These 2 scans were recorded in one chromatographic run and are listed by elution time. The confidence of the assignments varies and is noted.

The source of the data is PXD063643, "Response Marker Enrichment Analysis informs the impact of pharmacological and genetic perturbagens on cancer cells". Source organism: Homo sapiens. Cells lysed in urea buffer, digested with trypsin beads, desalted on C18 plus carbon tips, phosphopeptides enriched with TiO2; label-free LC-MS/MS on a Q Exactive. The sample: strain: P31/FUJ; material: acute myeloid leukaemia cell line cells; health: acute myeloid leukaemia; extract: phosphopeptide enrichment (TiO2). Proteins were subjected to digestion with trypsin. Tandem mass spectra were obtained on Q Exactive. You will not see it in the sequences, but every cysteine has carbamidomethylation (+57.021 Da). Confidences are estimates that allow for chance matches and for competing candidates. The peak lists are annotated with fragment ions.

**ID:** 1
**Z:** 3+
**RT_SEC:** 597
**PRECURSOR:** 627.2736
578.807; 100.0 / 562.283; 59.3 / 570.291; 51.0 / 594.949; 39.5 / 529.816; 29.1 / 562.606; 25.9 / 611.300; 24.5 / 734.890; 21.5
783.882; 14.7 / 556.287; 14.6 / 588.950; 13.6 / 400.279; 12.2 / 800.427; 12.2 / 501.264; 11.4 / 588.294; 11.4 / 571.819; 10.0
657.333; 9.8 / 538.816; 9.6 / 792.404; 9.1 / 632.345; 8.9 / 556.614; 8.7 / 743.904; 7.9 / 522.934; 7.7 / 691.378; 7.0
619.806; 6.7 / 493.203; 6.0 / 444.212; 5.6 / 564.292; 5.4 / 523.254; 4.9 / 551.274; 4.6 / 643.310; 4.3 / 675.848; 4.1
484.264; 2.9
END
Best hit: unassigned

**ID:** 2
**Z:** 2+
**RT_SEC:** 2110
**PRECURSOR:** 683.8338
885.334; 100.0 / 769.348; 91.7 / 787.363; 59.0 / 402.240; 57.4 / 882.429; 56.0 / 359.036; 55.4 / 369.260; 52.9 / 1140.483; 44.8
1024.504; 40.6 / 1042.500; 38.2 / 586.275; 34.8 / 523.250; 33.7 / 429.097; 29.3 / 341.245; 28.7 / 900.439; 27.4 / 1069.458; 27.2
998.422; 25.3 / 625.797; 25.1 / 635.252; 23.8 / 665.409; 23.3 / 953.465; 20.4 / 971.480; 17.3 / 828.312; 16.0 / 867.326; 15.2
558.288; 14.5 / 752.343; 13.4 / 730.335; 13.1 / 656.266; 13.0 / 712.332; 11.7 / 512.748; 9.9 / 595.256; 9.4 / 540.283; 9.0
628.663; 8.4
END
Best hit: not identified